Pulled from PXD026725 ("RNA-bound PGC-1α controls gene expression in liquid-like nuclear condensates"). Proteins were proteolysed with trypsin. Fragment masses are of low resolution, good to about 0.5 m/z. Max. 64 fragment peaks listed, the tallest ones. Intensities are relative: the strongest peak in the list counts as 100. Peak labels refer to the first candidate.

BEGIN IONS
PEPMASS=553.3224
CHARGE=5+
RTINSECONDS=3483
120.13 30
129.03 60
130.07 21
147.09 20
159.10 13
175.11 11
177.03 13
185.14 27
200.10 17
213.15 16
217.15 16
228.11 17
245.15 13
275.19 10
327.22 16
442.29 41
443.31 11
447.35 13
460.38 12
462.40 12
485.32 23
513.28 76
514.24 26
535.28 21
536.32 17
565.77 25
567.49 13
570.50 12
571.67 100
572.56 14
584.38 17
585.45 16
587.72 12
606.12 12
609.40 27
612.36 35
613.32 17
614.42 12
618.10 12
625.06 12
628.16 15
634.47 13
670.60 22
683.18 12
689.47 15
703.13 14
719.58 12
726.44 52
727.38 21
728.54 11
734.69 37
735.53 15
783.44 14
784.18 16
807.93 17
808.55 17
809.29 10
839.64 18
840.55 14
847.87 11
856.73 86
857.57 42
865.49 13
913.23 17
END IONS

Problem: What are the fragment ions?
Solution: 120.13: imm. F, 147.09: y1, 159.10: imm. W, 275.19: y2, 442.29: b4, 485.32: a5, 513.28: b5, 514.24: b5 iso1, 571.67: y14(3+), 584.38: a6, 612.36: b6, 613.32: b6 iso1, 670.60: y11(2+), 726.44: b7, 727.38: b7 iso1, 734.69: y12(2+), 807.93: y13(2+), 856.73: y14(2+), 913.23: y15(2+)

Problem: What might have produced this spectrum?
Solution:
#1 RVGEAVNLVIPFQGKPRPELTWKK: 99%

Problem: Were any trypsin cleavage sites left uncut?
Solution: Yes, 2: after R1 and K23.

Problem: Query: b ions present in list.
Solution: b4, b5, b6 and b7.

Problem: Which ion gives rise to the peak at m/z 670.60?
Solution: The m/z 670.60 peak is y11(2+), meaning the last 11 residues (GKPRPELTWKK), charge 2+.

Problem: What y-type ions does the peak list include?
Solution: y1, y2, y11, y12, y13, y14 and y15.